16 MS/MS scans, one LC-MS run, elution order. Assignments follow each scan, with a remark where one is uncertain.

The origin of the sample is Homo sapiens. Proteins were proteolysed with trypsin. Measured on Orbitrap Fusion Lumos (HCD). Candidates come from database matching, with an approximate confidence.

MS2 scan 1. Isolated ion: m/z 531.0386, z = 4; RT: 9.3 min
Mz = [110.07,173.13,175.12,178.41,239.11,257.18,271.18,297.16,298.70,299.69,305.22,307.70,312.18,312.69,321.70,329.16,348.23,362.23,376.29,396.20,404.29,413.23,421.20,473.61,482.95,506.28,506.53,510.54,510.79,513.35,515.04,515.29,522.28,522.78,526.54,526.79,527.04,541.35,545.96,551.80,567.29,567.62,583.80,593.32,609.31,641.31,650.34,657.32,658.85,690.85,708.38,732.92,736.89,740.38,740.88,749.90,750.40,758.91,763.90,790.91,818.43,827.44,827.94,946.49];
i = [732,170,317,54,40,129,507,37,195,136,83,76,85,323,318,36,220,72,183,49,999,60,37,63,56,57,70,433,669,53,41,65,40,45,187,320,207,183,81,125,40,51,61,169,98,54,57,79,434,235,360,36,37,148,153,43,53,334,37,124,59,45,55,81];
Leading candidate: [TMTpro]-VHTVVDRPQQPM[Oxidation]THR
Match probability: 99%
Organism: Homo sapiens
Assignments:
110.07	immonium H
175.12	y(1)
239.11	int HT
271.18	b(2)^2
297.16	y(5)-CH4SO^2
305.22	whole tag
312.18	y(2)
312.69	b(3)-H2O^2
321.70	b(3)^2
329.16	y(5)^2
362.23	b(4)-H2O^2
376.29	a(1)
396.20	y(3)-NH3
404.29	b(1)
413.23	y(3)
513.35	a(2)
515.04	prec-CH4SO^4
515.29	prec-CH4SO^4 M+1
526.54	prec-H2O^4
526.79	prec-NH3^4
527.04	prec-NH3^4 M+1
541.35	b(2)
551.80	y(9)-CH4SO^2
583.80	y(9)^2
593.32	y(5)-CH4SO
609.31	y(10)-CH4SO^2
641.31	y(10)^2
657.32	y(5)
658.85	y(11)-CH4SO^2
690.85	y(11)^2
708.38	y(12)-CH4SO^2
732.92	b(10)^2
740.38	y(12)^2
740.88	y(12)^2 M+1
758.91	y(13)-CH4SO^2
790.91	y(13)^2
946.49	y(8)-CH4SO

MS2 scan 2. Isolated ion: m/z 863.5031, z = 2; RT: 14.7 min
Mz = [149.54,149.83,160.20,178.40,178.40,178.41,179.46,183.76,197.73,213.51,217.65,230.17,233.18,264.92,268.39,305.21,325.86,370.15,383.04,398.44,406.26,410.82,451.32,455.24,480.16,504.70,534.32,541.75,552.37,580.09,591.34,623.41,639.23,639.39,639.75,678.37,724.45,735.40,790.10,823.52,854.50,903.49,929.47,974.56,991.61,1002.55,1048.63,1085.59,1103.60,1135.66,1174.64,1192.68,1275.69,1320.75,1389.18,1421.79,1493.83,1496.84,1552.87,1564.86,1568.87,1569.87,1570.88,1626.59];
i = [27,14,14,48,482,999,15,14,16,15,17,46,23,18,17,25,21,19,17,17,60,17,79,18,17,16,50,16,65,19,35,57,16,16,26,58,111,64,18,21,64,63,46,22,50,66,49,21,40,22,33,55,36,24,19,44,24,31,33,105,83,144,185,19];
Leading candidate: [TMTpro]-TQGSGPAVTATK[TMTpro]
Match probability: 99%
Organism: Homo sapiens
Assignments:
305.21	whole tag
406.26	b(1)
451.32	y(1)
534.32	b(2)
552.37	y(2)
591.34	b(3)
623.41	y(3)
678.37	b(4)
724.45	y(4)
735.40	b(5)
823.52	y(5)
854.50	prec-H2O^2
903.49	b(7)
974.56	a(8)
991.61	y(7)
1002.55	b(8)
1048.63	y(8)
1085.59	b(9)-H2O
1103.60	b(9)
1135.66	y(9)
1174.64	b(10)
1192.68	y(10)
1275.69	b(11)
1320.75	y(11)

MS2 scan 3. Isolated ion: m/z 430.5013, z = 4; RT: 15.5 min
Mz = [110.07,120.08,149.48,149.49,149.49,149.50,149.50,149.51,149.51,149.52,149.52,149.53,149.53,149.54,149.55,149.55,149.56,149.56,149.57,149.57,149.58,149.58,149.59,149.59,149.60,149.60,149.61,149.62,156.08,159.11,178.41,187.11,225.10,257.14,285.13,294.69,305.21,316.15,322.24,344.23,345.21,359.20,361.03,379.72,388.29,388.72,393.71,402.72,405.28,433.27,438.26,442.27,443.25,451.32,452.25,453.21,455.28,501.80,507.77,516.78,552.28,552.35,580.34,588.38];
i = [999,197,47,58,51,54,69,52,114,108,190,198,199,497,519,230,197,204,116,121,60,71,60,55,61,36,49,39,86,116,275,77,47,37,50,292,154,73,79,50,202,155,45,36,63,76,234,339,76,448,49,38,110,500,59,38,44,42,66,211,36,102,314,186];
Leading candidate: [TMTpro]-QFHSVEVHK[TMTpro]
Match probability: 99%
Organism: Homo sapiens
Assignments:
110.07	immonium H
120.08	immonium F
159.11	int SV-CO
187.11	int SV
225.10	int HS
257.14	int FH-CO
285.13	int FH
294.69	y(2)^2
305.21	whole tag
316.15	int SVE
344.23	y(3)^2
359.20	b(3)^2
393.71	b(4)-H2O^2
402.72	b(4)^2
405.28	a(1)
433.27	b(1)
443.25	b(5)-H2O^2
451.32	y(1)
452.25	b(5)^2
453.21	int HSVE
501.80	y(6)^2
507.77	b(6)-H2O^2
516.78	b(6)^2
552.35	a(2)
580.34	b(2)
588.38	y(2)

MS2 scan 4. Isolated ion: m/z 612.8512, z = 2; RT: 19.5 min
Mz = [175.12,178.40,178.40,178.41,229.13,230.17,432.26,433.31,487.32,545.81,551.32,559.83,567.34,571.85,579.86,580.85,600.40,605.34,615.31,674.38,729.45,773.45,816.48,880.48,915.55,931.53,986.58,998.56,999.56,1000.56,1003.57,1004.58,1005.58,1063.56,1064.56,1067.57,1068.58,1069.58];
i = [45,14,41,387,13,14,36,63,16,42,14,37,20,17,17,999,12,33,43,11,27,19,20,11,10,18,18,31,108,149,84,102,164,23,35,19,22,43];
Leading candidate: [TMTpro]-M[Oxidation]VLESVAR
Match probability: 90%
Organism: Homo sapiens
Assignments:
175.12	y(1)
229.13	y(2)-NH3
432.26	y(4)
487.32	b(2)-CH4SO
551.32	b(2)
580.85	prec-CH4SO^2
600.40	b(3)-CH4SO
674.38	y(6)
729.45	b(4)-CH4SO
773.45	y(7)
816.48	b(5)-CH4SO
880.48	b(5)
915.55	b(6)-CH4SO
986.58	b(7)-CH4SO

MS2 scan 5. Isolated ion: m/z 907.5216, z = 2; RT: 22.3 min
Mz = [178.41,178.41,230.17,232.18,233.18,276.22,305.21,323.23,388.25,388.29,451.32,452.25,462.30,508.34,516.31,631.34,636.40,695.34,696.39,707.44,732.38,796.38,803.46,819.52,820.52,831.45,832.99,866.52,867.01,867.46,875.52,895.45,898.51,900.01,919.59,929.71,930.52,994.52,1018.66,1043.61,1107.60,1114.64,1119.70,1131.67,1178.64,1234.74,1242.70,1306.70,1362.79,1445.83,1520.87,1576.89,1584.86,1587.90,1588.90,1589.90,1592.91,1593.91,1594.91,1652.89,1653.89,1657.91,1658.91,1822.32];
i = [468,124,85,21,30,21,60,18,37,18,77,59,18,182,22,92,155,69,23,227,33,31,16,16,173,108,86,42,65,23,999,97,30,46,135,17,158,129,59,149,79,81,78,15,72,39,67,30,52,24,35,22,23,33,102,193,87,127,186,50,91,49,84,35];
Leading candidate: [TMTpro]-M[Oxidation]QDTVVLAQGK[TMTpro]
Match probability: 99%
Organism: Homo sapiens
Assignments:
305.21	whole tag
451.32	y(1)
452.25	b(1)
508.34	y(2)
516.31	b(2)-CH4SO
631.34	b(3)-CH4SO
636.40	y(3)
695.34	b(3)
707.44	y(4)
732.38	b(4)-CH4SO
796.38	b(4)
820.52	y(5)
831.45	b(5)-CH4SO
867.46	a(5)
875.52	prec-CH4SO^2
895.45	b(5)
898.51	prec-H2O^2
919.59	y(6)
930.52	b(6)-CH4SO
994.52	b(6)
1018.66	y(7)
1043.61	b(7)-CH4SO
1107.60	b(7)
1114.64	b(8)-CH4SO
1119.70	y(8)
1178.64	b(8)
1234.74	y(9)
1242.70	b(9)-CH4SO
1306.70	b(9)
1362.79	y(10)

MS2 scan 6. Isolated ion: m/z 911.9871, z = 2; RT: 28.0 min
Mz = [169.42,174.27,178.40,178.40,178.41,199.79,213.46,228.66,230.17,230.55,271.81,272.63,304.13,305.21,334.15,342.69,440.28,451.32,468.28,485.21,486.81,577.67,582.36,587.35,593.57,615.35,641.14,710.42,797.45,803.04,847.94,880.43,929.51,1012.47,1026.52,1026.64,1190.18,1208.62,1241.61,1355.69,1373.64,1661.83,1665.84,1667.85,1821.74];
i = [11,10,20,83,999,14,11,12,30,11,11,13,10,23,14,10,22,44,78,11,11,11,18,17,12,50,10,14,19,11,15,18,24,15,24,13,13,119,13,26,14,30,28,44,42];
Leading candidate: [TMTpro]-YFPGQESQMK[TMTpro]
Match probability: 99%
Organism: Homo sapiens
Assignments:
305.21	whole tag
440.28	a(1)
451.32	y(1)
468.28	b(1)
582.36	y(2)
587.35	a(2)
615.35	b(2)
710.42	y(3)
797.45	y(4)
1026.52	b(6)
1208.62	y(8)
1241.61	b(8)
1355.69	y(9)

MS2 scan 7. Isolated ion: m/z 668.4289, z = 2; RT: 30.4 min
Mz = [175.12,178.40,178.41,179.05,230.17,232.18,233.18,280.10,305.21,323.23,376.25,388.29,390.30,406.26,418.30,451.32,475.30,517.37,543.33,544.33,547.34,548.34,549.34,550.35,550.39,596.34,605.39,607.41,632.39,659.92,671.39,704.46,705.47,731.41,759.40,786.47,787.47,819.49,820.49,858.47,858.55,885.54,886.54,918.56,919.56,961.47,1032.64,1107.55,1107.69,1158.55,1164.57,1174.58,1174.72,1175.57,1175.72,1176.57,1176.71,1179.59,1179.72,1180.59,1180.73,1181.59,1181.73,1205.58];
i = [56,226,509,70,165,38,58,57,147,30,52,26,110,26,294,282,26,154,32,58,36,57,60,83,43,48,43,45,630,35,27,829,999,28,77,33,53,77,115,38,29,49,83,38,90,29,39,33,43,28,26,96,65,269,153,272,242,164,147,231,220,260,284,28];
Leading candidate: [TMTpro]-LVDPGVK[TMTpro]
Match probability: 99%
Organism: Homo sapiens
Assignments:
305.21	whole tag
390.30	a(1)
418.30	b(1)
451.32	y(1)
517.37	b(2)
550.39	y(2)
607.41	y(3)
632.39	b(3)
704.46	y(4)
786.47	b(5)
819.49	y(5)
885.54	b(6)
918.56	y(6)

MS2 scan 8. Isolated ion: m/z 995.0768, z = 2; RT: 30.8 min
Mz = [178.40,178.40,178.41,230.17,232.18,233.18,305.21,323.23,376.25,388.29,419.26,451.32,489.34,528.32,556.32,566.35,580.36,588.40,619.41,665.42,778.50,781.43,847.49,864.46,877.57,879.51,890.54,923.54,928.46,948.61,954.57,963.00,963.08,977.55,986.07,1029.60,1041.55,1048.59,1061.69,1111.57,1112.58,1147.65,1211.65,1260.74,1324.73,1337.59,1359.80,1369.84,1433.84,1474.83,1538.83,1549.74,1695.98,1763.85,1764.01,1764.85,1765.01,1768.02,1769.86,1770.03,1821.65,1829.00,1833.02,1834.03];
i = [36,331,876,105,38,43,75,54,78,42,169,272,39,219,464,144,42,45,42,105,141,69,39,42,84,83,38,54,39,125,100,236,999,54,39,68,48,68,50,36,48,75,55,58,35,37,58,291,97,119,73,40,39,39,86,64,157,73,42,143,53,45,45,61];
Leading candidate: [TMTpro]-NHPQM[Oxidation]IAVLVDK[TMTpro]
Match probability: 99%
Organism: Homo sapiens
Assignments:
305.21	whole tag
419.26	b(1)
451.32	y(1)
528.32	a(2)
556.32	b(2)
566.35	y(2)
665.42	y(3)
778.50	y(4)
781.43	b(4)
864.46	b(5)-CH4SO
877.57	y(5)
928.46	b(5)
948.61	y(6)
963.08	prec-CH4SO^2
977.55	b(6)-CH4SO
986.07	prec-H2O^2
1041.55	b(6)
1048.59	b(7)-CH4SO
1061.69	y(7)
1112.58	b(7)
1147.65	b(8)-CH4SO
1211.65	b(8)
1260.74	b(9)-CH4SO
1324.73	b(9)
1359.80	b(10)-CH4SO
1369.84	y(10)-CH4SO
1433.84	y(10)
1474.83	b(11)-CH4SO
1538.83	b(11)

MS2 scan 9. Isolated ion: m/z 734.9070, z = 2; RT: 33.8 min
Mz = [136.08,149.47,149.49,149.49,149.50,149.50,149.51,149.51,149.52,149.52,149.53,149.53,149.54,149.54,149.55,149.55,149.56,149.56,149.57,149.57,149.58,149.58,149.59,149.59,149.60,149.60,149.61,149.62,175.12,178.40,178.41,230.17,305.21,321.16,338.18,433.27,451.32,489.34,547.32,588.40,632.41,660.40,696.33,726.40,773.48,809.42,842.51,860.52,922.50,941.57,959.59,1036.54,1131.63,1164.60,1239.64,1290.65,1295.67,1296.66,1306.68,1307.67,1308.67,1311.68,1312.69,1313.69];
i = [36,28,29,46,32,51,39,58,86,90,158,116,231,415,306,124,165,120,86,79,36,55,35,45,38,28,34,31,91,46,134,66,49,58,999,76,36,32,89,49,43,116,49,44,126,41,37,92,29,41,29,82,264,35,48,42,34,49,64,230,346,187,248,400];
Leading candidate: [TMTpro]-QNLLSVGDYR
Match probability: 99%
Organism: Homo sapiens
Assignments:
136.08	immonium Y
175.12	y(1)
305.21	whole tag
321.16	y(2)-NH3
338.18	y(2)
433.27	b(1)
547.32	b(2)
632.41	a(3)
660.40	b(3)
696.33	y(6)
726.40	prec-NH3^2
773.48	b(4)
809.42	y(7)
842.51	b(5)-H2O
860.52	b(5)
922.50	y(8)
941.57	b(6)-H2O
959.59	b(6)
1036.54	y(9)
1131.63	b(8)

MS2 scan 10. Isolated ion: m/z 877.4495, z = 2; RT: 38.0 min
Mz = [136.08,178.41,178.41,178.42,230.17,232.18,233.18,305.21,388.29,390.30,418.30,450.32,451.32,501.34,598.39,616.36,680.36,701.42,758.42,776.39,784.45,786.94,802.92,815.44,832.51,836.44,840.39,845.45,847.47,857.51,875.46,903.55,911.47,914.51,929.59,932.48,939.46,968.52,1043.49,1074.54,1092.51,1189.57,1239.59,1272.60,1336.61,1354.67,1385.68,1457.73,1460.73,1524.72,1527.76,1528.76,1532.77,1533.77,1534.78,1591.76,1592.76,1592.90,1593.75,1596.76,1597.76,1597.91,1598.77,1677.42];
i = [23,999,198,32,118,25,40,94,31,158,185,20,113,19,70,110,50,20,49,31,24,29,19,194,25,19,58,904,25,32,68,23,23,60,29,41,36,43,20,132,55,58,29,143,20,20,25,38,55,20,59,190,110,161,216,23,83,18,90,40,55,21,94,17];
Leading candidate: [TMTpro]-IM[Oxidation]DC[Carbamidomethyl]VGC[Carbamidomethyl]FK[TMTpro]
Match probability: 99%
Organism: Homo sapiens
Assignments:
305.21	whole tag
390.30	a(1)
418.30	b(1)
451.32	y(1)
501.34	b(2)-CH4SO
598.39	y(2)
616.36	b(3)-CH4SO
680.36	b(3)
758.42	y(3)
776.39	b(4)-CH4SO
815.44	y(4)
840.39	b(4)
845.45	prec-CH4SO^2
875.46	b(5)-CH4SO
911.47	a(5)
914.51	y(5)
932.48	b(6)-CH4SO
939.46	b(5)
1074.54	y(6)
1092.51	b(7)-CH4SO
1189.57	y(7)
1239.59	b(8)-CH4SO
1272.60	y(8)-CH4SO
1336.61	y(8)

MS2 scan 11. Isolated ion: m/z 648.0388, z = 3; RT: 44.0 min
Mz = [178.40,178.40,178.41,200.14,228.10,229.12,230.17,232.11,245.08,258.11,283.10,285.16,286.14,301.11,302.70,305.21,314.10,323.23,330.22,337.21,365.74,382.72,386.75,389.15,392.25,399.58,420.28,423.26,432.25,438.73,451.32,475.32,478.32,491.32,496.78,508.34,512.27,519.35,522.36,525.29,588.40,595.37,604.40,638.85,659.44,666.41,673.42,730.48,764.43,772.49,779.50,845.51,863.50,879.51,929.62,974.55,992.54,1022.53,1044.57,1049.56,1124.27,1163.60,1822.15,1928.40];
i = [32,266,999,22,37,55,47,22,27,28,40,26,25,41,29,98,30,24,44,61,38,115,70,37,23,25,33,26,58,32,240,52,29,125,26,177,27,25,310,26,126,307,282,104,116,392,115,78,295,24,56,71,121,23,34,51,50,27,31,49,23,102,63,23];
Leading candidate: [TMTpro]-SVIC[Carbamidomethyl]VEGNIASGK[TMTpro]
Match probability: 99%
Organism: Homo sapiens
Assignments:
283.10	int EGN-H2O
285.16	int GNI
286.14	int VEG
301.11	int EGN
305.21	whole tag
389.15	int C[Carbamidomethyl]VE
392.25	b(1)
451.32	y(1)
491.32	b(2)
508.34	y(2)
595.37	y(3)
604.40	b(3)
666.41	y(4)
764.43	b(4)
779.50	y(5)
863.50	b(5)
992.54	b(6)
1049.56	b(7)
1163.60	b(8)

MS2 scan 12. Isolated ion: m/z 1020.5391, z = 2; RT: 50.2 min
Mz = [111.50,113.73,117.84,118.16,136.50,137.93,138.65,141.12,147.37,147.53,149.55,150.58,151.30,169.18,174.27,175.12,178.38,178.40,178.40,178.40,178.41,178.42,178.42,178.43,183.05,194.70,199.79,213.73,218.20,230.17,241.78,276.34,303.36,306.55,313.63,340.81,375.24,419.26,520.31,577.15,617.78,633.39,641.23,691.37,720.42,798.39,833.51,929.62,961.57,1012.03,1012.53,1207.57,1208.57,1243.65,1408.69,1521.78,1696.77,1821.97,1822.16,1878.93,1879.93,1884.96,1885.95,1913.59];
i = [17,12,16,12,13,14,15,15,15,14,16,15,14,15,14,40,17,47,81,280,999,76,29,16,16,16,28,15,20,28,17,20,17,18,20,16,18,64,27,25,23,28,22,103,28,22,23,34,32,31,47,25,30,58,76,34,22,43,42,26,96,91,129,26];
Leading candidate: [TMTpro]-NTLSIQLC[Carbamidomethyl]DTSQSLR
Match probability: 90%
Organism: Homo sapiens
Assignments:
175.12	y(1)
375.24	y(3)
419.26	b(1)
520.31	b(2)
633.39	b(3)
691.37	y(6)
720.42	b(4)
833.51	b(5)
961.57	b(6)
1012.03	prec-NH3^2
1012.53	prec-NH3^2 M+1
1207.57	y(10)
1208.57	y(10) M+1

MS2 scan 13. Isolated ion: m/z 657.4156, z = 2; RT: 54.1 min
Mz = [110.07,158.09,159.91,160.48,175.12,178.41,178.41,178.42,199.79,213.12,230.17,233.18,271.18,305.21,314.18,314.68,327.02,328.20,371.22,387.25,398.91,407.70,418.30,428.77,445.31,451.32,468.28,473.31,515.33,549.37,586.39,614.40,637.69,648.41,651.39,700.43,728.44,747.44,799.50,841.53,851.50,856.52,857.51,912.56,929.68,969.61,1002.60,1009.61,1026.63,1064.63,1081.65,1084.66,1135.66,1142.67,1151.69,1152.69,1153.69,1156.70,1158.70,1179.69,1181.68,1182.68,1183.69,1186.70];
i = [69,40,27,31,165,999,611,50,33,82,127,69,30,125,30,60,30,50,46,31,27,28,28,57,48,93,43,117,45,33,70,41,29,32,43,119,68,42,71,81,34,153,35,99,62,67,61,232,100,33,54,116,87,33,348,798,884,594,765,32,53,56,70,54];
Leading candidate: [TMTpro]-APLNVNLIR
Match probability: 80%
Lower-ranked matches: [TMTpro]-PALNVNLIR [10%]
Assignments for the leading candidate:
158.09	y(1)-NH3
175.12	y(1)
271.18	y(2)-NH3
305.21	whole tag
445.31	a(2)
473.31	b(2)
515.33	y(4)
586.39	b(3)
614.40	y(5)
648.41	prec-H2O^2
700.43	b(4)
728.44	y(6)
799.50	b(5)
841.53	y(7)
1026.63	b(7)

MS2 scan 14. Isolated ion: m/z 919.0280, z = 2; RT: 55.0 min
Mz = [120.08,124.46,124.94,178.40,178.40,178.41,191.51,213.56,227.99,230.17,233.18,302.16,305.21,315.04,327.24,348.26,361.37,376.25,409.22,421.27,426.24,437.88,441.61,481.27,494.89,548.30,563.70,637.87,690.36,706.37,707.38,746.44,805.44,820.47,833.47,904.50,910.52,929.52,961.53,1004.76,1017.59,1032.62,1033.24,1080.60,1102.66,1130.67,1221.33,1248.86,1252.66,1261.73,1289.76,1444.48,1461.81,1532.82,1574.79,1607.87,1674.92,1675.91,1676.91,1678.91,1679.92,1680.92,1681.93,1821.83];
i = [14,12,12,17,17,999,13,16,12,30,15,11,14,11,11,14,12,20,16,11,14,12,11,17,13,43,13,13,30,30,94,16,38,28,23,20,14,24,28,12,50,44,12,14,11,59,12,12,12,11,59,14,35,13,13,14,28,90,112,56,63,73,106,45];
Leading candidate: [TMTpro]-AGDSAVLVLPPSPGPR
Match probability: 90%
Organism: Homo sapiens
Assignments:
305.21	whole tag
348.26	a(1)
376.25	b(1)
409.22	y(4)-NH3
426.24	y(4)
548.30	b(3)
690.36	y(7)-NH3
706.37	b(5)
707.38	y(7)
805.44	b(6)
820.47	y(8)
910.52	prec-NH3^2
1017.59	b(8)
1032.62	y(10)
1130.67	b(9)
1289.76	y(13)
1461.81	y(15)

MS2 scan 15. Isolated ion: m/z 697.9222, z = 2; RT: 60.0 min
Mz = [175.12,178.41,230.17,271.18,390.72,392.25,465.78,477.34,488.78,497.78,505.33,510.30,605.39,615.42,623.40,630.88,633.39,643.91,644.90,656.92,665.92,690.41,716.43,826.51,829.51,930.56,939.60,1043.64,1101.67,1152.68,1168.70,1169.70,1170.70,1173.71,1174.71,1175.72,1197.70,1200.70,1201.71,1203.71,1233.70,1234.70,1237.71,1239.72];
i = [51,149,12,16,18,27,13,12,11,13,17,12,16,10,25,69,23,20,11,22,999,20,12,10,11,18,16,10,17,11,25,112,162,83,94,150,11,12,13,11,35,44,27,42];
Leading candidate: [TMTpro]-SIQM[Oxidation]LTLLR
Match probability: 90%
Organism: Homo sapiens
Assignments:
175.12	y(1)
271.18	y(2)-NH3
392.25	b(1)
477.34	a(2)
505.33	b(2)
605.39	a(3)
615.42	y(5)
633.39	b(3)
665.92	prec-CH4SO^2
716.43	b(4)-CH4SO
826.51	y(7)-CH4SO
829.51	b(5)-CH4SO
930.56	b(6)-CH4SO
939.60	y(8)-CH4SO
1043.64	b(7)-CH4SO

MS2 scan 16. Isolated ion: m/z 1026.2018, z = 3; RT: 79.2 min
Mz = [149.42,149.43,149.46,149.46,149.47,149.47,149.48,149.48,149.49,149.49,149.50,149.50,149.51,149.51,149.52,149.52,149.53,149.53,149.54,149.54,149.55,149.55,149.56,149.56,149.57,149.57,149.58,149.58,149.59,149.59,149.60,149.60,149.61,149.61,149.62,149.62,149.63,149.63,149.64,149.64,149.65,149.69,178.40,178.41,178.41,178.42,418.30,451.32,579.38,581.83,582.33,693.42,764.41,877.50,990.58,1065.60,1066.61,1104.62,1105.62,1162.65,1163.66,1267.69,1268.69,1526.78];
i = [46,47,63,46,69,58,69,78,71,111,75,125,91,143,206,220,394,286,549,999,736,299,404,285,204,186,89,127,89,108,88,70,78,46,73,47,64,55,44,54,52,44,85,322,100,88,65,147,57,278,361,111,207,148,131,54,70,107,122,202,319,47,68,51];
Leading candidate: [TMTpro]-LGSSDILNYSGNLM[Oxidation]EPPFQNQK[TMTpro]
Match probability: 99%
Organism: Homo sapiens
Assignments:
418.30	b(1)
451.32	y(1)
579.38	y(2)
581.83	y(7)^2
582.33	y(7)^2 M+1
693.42	y(3)
764.41	b(5)
877.50	b(6)
990.58	b(7)
1065.60	y(6)
1066.61	y(6) M+1
1104.62	b(8)
1105.62	b(8) M+1
1162.65	y(7)
1267.69	b(9)
1268.69	b(9) M+1